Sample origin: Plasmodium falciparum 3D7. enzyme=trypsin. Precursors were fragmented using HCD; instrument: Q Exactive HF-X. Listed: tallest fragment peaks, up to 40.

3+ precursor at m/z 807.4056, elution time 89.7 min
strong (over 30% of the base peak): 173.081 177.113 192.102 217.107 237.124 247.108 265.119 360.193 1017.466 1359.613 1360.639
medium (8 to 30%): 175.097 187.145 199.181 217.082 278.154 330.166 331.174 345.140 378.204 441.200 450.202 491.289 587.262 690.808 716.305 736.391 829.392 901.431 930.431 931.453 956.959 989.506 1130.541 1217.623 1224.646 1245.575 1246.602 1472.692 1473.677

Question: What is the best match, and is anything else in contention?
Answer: YTILQSELLNDLSTIEHGDMK, very high

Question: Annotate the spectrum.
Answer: 217.08 SE internal | 237.12 a2 | 247.11 b2-H2O | 265.12 b2 | 278.15 y2 | 330.17 SEL internal | 345.14 QSE internal | 360.19 b3-H2O | 378.20 b3 | 450.20 y4 | 491.29 b4 | 587.26 y5 | 716.31 y6 | 829.39 y7 | 901.43 y16++ | 930.43 y8 | 956.96 y17-NH3++ | 1017.47 y9 | 1130.54 y10 | 1245.58 y11 | 1359.61 y12 | 1472.69 y13

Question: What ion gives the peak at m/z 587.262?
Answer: The ion y5 gives the peak at m/z 587.262; it corresponds to the last 5 residues (HGDMK), charge 1+.

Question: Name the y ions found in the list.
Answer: y2, y4, y5, y6, y7, y8, y9, y10, y11, y12, y13 and y16.